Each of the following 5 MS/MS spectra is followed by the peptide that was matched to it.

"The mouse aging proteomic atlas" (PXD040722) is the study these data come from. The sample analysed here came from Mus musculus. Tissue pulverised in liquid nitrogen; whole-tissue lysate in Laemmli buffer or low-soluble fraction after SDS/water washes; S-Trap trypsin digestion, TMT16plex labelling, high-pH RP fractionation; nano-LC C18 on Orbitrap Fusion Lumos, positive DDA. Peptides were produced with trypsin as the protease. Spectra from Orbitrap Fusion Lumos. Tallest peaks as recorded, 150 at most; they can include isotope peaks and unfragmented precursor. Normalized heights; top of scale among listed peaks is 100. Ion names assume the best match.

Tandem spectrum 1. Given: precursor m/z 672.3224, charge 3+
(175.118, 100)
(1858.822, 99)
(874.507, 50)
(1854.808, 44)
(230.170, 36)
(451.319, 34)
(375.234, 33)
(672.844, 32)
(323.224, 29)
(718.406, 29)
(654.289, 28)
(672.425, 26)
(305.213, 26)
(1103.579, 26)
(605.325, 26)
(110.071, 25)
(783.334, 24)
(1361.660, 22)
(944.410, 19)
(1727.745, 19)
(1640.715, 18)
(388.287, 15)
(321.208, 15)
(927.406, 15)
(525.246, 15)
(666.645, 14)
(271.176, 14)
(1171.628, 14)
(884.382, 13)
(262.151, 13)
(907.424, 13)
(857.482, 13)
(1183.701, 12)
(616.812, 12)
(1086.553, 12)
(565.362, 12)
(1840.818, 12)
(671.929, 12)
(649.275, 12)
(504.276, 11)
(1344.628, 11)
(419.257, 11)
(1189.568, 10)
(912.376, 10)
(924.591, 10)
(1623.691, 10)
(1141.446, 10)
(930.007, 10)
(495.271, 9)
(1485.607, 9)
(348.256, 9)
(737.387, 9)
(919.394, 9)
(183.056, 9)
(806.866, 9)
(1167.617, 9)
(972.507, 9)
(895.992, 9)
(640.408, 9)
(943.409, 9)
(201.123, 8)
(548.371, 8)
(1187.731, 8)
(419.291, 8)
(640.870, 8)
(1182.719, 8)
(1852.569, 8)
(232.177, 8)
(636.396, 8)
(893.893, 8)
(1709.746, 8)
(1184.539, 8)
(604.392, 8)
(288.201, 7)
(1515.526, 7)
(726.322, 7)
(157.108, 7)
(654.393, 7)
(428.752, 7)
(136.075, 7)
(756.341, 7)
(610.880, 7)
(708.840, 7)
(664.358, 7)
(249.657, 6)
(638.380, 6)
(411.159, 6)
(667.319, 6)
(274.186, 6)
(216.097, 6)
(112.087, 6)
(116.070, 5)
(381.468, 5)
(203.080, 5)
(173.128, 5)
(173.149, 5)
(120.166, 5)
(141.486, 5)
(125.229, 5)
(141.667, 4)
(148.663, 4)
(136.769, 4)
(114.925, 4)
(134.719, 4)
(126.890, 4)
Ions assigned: 175.118 y1, 288.201 y2, 375.234 y3, 504.276 y4, 605.325 y5, 718.406 y6, 874.507 y7, 495.271 y8++, 1103.579 y9, 616.812 y10++, 1361.660 y11, 525.246 b2, 654.289 b3, 783.334 b4, 912.376 b5, 1141.446 b7, 649.275 b8++, 756.341 b10++, 1640.715 b11, 1727.745 b12, 1840.818 b13, 157.108 y1-H2O, 271.176 y2-NH3, 857.482 y7-NH3, 428.752 y7-H2O++, 972.507 y8-NH3, 1086.553 y9-NH3, 1344.628 y11-NH3, 1623.691 b11-NH3, 1709.746 b12-H2O, 348.256 a1, 884.382 a5, 666.645 precursor-NH3+++, 173.128 int(SL-CO), 201.123 int(SL), 112.087 R-NH3 immonium, 305.213 intact tag
Top candidate: [+304.2071]-AC[+45.9877]EEENDRLTESLR
Probability correct: 90%

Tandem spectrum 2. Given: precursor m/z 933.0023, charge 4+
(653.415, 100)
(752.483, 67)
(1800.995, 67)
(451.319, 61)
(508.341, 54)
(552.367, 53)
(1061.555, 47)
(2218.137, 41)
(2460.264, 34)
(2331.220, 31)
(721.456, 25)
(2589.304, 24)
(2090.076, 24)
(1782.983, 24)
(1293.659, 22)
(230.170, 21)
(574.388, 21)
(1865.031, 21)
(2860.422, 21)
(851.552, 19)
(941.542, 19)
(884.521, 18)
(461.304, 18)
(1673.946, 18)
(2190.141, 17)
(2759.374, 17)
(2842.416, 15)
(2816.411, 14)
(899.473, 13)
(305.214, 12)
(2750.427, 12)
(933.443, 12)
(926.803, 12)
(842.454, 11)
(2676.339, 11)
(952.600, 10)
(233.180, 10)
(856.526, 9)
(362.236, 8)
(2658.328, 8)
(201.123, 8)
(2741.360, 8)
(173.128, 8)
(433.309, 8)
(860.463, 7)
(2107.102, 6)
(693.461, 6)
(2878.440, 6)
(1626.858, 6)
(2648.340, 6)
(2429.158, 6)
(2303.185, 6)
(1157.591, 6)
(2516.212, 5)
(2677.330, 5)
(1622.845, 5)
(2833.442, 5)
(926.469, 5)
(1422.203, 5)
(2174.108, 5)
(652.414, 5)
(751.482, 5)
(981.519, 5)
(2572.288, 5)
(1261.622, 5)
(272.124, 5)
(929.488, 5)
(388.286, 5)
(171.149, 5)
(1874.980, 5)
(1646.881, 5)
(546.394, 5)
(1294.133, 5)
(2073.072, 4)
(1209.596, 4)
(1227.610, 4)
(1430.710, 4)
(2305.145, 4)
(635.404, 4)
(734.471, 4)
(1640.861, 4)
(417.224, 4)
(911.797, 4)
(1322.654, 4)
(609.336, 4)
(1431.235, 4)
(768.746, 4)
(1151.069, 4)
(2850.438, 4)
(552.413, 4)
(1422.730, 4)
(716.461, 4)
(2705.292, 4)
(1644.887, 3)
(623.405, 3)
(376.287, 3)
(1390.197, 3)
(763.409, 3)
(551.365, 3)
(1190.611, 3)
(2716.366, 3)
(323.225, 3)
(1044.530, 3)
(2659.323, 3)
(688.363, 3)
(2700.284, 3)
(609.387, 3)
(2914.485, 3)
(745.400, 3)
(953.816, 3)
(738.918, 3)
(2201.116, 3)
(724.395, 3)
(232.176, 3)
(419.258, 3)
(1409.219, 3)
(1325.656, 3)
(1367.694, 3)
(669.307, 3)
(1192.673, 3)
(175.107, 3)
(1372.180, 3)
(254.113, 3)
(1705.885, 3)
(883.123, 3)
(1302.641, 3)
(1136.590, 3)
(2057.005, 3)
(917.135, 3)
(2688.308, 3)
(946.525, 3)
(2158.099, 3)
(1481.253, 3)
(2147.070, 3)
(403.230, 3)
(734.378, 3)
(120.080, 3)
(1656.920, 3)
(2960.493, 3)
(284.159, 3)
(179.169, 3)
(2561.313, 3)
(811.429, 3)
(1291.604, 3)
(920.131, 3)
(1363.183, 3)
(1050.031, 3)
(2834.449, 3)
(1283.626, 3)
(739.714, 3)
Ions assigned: 451.319 y1, 552.367 y2, 653.415 y3, 752.483 y4, 851.552 y5, 952.600 y6, 2073.072 y15, 419.258 b1, 417.224 b4++, 946.525 b5, 1061.555 b6, 1656.920 b8, 1874.980 b9, 981.519 b10++, 2090.076 b11, 2218.137 b12, 2331.220 b13, 2460.264 b14, 2589.304 b15, 2676.339 b16, 926.469 b17+++, 2878.440 b18, 433.309 y1-H2O, 635.404 y3-H2O, 734.471 y4-H2O, 1044.530 b6-NH3, 738.918 b7-NH3++, 2201.116 b12-NH3, 1157.591 b13-NH3++, 2572.288 b15-NH3, 2658.328 b16-H2O, 2759.374 b17-H2O, 2860.422 b18-H2O, 1430.710 b18-H2O++, 2960.493 b19-NH3, 2190.141 a12, 2561.313 a15, 2648.340 a16, 2850.438 a18, 173.128 int(TV-CO), 201.123 int(TV), 305.214 intact tag, 926.803 b17+++ isotope, 2659.323 b16-H2O isotope, 2677.330 b16 isotope
Top candidate: (tmtpro)-NREELDK(tmtpro)YW(diox)SQQIEESTTVVTTK(tmtpro)
Probability correct: 90%
Monoisotopic mass: 3727.9726 Da

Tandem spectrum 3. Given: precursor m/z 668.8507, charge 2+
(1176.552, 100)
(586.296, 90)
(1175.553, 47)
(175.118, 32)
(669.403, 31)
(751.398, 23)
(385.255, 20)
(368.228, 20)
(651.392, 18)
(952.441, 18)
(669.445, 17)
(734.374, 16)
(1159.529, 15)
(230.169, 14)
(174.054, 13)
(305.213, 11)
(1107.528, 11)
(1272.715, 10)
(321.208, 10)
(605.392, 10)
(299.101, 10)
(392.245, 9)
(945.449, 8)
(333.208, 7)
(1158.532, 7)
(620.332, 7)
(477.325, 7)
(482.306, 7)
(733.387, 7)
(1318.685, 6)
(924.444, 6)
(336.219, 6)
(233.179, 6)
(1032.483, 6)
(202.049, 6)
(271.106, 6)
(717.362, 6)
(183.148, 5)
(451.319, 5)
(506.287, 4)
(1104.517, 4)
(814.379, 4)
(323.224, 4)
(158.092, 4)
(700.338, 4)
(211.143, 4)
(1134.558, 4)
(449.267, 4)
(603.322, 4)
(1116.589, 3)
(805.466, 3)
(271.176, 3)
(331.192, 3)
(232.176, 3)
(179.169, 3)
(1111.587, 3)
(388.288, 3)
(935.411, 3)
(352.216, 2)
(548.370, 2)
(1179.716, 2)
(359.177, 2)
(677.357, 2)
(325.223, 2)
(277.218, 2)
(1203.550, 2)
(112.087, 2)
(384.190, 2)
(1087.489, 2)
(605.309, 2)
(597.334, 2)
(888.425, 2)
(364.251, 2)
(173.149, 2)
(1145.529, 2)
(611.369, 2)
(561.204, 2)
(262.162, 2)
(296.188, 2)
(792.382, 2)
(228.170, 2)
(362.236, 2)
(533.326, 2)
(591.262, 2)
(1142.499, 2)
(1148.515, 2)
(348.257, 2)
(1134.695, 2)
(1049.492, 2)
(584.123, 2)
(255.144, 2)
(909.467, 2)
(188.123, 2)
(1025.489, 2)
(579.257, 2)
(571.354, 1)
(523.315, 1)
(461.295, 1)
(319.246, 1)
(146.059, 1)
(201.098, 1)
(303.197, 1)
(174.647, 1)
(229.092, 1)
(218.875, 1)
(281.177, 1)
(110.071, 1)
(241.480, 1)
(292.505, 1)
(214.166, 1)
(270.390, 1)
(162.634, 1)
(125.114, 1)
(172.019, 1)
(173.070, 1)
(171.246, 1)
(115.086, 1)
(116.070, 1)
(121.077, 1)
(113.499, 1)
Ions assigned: 175.118 y1, 385.255 y3, 603.322 y4, 717.362 y5, 888.425 y7, 945.449 y8, 392.245 b1, 449.267 b2, 506.287 b3, 620.332 b4, 734.374 b5, 952.441 b6, 1049.492 b7, 158.092 y1-NH3, 271.176 y2-NH3, 368.228 y3-NH3, 586.296 y4-NH3, 700.338 y5-NH3, 814.379 y6-NH3, 935.411 b6-NH3, 364.251 a1, 924.444 a6, 229.092 int(GGN), 112.087 R-NH3 immonium, 305.213 intact tag
Top candidate: (tmtpro)-SGGNNW(diox)PLR
Probability correct: 90%
Monoisotopic mass: 1335.6856 Da

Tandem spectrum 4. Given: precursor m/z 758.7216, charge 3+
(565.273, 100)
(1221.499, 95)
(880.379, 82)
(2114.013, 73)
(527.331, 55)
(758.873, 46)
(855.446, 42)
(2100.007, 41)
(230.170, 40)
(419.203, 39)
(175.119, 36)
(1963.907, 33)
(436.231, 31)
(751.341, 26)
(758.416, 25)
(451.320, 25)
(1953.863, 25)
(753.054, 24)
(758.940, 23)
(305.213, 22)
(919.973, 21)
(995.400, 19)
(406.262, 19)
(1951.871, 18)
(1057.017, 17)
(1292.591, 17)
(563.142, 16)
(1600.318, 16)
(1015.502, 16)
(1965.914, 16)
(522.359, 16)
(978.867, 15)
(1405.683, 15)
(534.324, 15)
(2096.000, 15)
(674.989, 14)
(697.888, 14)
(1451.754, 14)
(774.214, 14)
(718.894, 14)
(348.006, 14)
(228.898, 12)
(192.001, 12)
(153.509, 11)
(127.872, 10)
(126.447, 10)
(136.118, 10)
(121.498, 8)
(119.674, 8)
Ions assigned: 175.119 y1, 436.231 y3, 565.273 y4, 751.341 y6, 880.379 y7, 995.400 y8, 1221.499 y10, 406.262 b1, 534.324 b2, 527.331 b4++, 697.888 b7++, 855.446 b10++, 919.973 b11++, 2100.007 b13, 419.203 y3-NH3, 753.054 precursor-NH3+++, 305.213 intact tag
Top candidate: (tmtpro)-TQSK(tmtpro)PEDEADEW(kyn)AR
Probability correct: 90%
Monoisotopic mass: 2273.1421 Da

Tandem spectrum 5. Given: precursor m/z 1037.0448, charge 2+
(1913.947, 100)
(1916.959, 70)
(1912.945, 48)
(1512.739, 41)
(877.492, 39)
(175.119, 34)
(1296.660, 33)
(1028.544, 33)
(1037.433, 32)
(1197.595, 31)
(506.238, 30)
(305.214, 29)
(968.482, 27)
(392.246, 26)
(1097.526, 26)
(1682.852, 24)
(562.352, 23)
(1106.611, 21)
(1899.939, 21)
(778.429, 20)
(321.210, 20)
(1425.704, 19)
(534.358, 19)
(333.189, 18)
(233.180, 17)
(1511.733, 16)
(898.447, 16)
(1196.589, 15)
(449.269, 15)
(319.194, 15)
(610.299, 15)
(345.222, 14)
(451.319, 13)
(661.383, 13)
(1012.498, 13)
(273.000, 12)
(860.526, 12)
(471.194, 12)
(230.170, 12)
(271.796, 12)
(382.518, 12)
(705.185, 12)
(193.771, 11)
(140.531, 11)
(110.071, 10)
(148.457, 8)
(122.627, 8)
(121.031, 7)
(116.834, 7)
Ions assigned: 175.119 y1, 333.189 y3, 610.299 y5, 968.482 y9, 1097.526 y10, 1196.589 y11, 1511.733 y14, 392.246 b1, 449.269 b2, 562.352 b3, 778.429 b5, 877.492 b6, 506.238 y4-NH3, 534.358 a3, 305.214 intact tag
Top candidate: (tmtpro)-SGLSEVVEASSLSW(kyn)GTR
Probability correct: 90%
Monoisotopic mass: 2072.0711 Da